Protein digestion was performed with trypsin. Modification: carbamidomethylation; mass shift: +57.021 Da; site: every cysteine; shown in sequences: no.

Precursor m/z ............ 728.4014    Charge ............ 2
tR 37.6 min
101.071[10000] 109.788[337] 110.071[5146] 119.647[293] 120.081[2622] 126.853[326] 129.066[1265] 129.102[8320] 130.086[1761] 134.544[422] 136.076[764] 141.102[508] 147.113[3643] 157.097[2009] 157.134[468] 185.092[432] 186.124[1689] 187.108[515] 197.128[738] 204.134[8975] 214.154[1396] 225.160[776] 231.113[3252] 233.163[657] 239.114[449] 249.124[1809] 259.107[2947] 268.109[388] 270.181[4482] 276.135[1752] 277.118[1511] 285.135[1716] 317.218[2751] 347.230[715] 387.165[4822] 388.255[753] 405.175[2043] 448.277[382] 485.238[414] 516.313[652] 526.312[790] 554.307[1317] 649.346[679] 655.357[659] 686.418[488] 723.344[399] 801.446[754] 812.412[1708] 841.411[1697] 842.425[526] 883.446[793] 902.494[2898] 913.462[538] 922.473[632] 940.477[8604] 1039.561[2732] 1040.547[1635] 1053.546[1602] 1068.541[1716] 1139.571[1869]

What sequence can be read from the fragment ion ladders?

The precursor ion at m/z 728.4014 carries charge 2+, so its neutral mass is 1454.788 Da.

Stepping through the y ions from the C-terminus, beginning from water plus a proton (19.018):
y1 147.113: +128.095 = K
y2 204.134: +57.021 = G
y3 317.218: +113.084 = L/I
y4 388.255: +71.037 = A
y5 516.313: +128.058 = Q
y7 686.418: +170.105 = a gap that fits A + V, or G + L/I (order open)
y8 801.446: +115.028 = D
y9 902.494: +101.048 = T
y10 1039.561: +137.067 = H
Last y ion to whole peptide (MH+): 416.23 = unidentified residues

We read the b series from the N-terminus, starting from a proton (1.007):
b? 157.097: +156.090 = a gap that fits R, or G + V (order open)
b? 270.181: +113.084 = L/I
b? 554.307: +284.126 = a gap that fits F + H (order open)
b? 655.357: +101.050 = T
b? 841.411: +186.054 = a gap that fits A + D, or E + G (order open)
b? 1068.541: +227.130 = a gap that fits A + R, or L/I + N, or Q + V (order open)

Between the cleavages of b 270.181 and y 1039.561, by the precursor mass: 147.06 = F
Between the cleavages of b 841.411 and y 686.418, by the precursor mass: 71.03 = A
Between the cleavages of b 841.411 and y 516.313, by the precursor mass: 99.08 = V

Together the steps give <gap 156.090>LFHTDAVQALGK, with each open stretch written as its mass. L is written for L/I.

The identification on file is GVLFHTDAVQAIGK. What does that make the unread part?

156.090: GV, 156.090 by calculation
Its calculated mass is 1454.788 Da, and the precursor gives 1454.788.

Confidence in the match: 99%
Annotation: Imm-Q (101.07) | Imm-H (110.07) | Imm-F (120.08) | a2 (129.10) | y1-NH3 (130.09) | y1 (147.11) | b2 (157.10) | y2-H2O (186.12) | y2-NH3 (187.11) | y2 (204.13) | int(HT) (239.11) | b3 (270.18) | int(FH) (285.14) | y3 (317.22) | y4 (388.26) | y5 (516.31) | a5 (526.31) | b5 (554.31) | b6 (655.36) | y7 (686.42) | y8 (801.45) | b8 (841.41) | y9 (902.49) | b9-H2O (922.47) | y10 (1039.56) | a10 (1040.55) | b10 (1068.54)
Further peaks fit a co-eluting peptide: EFQIGAYSNTTVK (2+), giving b2 (277.12) | y3 (347.23) | b3 (405.18) | y4 (448.28) | y6 (649.35) | y7 (812.41) | y8 (883.45) | y9 (940.48)